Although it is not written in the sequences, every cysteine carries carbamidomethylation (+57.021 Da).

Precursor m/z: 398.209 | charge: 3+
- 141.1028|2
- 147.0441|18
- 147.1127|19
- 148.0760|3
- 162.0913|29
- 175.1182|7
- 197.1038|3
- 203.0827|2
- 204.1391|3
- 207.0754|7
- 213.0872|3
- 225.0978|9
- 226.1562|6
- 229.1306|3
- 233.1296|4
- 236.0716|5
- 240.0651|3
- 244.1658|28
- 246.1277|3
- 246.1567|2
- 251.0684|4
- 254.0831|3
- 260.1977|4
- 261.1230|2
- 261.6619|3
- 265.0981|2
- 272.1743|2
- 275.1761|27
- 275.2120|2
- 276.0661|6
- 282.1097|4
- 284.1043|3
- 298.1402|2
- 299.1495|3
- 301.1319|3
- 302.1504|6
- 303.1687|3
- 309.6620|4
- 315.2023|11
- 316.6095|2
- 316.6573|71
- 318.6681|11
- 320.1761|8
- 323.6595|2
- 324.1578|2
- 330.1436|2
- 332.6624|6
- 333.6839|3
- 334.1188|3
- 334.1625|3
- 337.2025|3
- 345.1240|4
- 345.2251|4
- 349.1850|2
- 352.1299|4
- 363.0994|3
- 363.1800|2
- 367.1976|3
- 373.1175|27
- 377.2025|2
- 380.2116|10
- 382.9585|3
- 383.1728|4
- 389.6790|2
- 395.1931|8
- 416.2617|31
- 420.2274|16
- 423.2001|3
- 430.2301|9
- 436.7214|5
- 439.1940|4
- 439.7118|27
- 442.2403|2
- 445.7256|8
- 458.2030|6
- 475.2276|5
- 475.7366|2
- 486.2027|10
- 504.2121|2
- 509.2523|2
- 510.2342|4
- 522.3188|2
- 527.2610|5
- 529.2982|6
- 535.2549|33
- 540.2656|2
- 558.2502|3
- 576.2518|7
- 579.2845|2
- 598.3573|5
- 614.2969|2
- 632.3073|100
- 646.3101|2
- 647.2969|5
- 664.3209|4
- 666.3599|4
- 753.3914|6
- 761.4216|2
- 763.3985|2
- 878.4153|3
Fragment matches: 147.1127 y_1 +K; 244.1658 y_2 +P; 315.2023 y_3 +A; 430.2301 y_4 +D; 529.2982 y_5 +V; 666.3599 y_6 +H; 333.6839 y_6^2+; 753.3914 y_7 +S; 377.2025 y_7^2+; 445.7256 y_8^2+ +H; 303.1687 b_2 +(+26.02)-IY; 527.2610 b_4 +HS; 664.3209 b_5 +H; 332.6624 b_5^2+; 763.3985 b_6 +V; 878.4153 b_7 +D; 439.7118 b_7^2+; 475.2276 b_8^2+ +A; 226.1562 y_2-H2O; 436.7214 y_8-H2O^2+; 509.2523 b_4-H2O; 646.3101 b_5-H2O; 323.6595 b_5-H2O^2+; 275.1761 a_2; 423.2001 internal-HVDA; 439.1940 internal-SHVD
Proposed sequence: (+26.02)-IYHSHVDAPK 70% or something unlisted 30%

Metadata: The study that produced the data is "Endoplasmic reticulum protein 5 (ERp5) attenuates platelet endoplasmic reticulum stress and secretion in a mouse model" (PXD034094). Sample from Mus musculus. Recorded for this sample: genotype: wild type; material: platelet releasate; treatment: thrombin 0.5 U/ml; time: 5 min; sex: male. Digestion was done with trypsin. Instrument: Q Exactive HF; fragmentation: HCD.